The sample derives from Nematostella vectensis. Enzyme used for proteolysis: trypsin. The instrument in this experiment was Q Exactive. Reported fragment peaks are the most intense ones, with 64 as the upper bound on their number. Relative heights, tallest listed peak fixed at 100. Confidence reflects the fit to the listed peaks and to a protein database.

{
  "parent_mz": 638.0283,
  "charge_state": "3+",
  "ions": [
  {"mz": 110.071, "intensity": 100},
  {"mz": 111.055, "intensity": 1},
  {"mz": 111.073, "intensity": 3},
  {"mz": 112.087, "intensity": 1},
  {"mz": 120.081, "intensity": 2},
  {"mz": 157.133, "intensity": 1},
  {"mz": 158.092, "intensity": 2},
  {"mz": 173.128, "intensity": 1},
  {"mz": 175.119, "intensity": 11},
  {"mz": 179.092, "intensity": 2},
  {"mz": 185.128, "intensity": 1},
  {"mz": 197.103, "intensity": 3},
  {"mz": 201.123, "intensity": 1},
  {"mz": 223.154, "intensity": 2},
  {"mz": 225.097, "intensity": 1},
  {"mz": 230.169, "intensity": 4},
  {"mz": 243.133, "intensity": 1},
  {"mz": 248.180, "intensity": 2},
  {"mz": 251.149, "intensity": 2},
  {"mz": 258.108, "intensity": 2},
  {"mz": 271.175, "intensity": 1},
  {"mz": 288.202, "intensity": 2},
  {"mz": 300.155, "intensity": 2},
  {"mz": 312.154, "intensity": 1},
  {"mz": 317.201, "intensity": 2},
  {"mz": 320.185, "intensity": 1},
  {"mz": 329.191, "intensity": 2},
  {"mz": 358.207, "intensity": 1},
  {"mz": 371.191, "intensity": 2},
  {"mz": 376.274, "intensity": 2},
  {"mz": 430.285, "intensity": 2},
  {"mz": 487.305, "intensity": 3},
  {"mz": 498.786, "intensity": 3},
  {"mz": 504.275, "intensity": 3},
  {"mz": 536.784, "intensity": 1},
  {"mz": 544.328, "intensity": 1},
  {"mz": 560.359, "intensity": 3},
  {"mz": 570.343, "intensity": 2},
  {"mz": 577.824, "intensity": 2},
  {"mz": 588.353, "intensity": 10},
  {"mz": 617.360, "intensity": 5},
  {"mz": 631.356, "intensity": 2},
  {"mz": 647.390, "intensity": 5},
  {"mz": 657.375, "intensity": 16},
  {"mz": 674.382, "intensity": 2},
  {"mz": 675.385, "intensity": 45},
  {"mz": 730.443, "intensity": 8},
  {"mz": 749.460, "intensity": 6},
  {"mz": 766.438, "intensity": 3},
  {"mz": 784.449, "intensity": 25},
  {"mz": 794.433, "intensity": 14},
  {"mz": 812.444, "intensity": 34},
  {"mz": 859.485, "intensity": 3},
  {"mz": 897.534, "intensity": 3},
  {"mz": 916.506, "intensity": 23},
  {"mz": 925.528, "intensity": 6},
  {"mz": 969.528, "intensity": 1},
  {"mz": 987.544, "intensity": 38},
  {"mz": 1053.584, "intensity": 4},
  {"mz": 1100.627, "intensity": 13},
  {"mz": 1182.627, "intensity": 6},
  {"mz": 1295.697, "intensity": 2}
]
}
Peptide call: (+229.16)-SIGTSHLAGELLESIR (99%)
Calculated monoisotopic mass: 1911.0628 Da; Mass error: +0.1 ppm; Bonds covered: 14 of 15; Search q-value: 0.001; Specificity: one end was not made by the enzyme; Residues the ladder does not order: E13-S14
Assigned peaks: 175.119 (y1 +R), 288.202 (y2 +I), 504.275 (y4 +ES), 617.360 (y5 +L), 730.443 (y6 +L), 859.485 (y7 +E), 916.506 (y8 +G), 987.544 (y9 +A), 1100.627 (y10 +L), 317.201 (b1 +(+229.16)-S), 430.285 (b2 +I), 487.305 (b3 +G), 588.353 (b4 +T), 675.385 (b5 +S), 812.444 (b6 +H), 925.528 (b7 +L), 498.786 (b8 2+ +A), 1053.584 (b9 +G), 1182.627 (b10 +E), 158.092 (y1-NH3), 271.175 (y2-NH3), 358.207 (y3-NH3), 969.528 (y9-H2O), 570.343 (b4-H2O), 657.375 (b5-H2O), 794.433 (b6-H2O), 560.359 (a4), 647.390 (a5), 784.449 (a6), 897.534 (a7), 157.133 (int. LA-CO), 173.128 (int. SI-CO), 185.128 (int. LA), 197.103 (int. SH-CO), 201.123 (int. SI), 223.154 (int. HL-CO), 225.097 (int. SH), 243.133 (int. EL), 251.149 (int. HL), 258.108 (int. AGE), 300.155 (int. GEL), 371.191 (int. LAGE), 110.071 (Imm-H), 112.087 (Imm-R-NH3), 230.169 (whole tag), 111.073 (Imm-H iso1)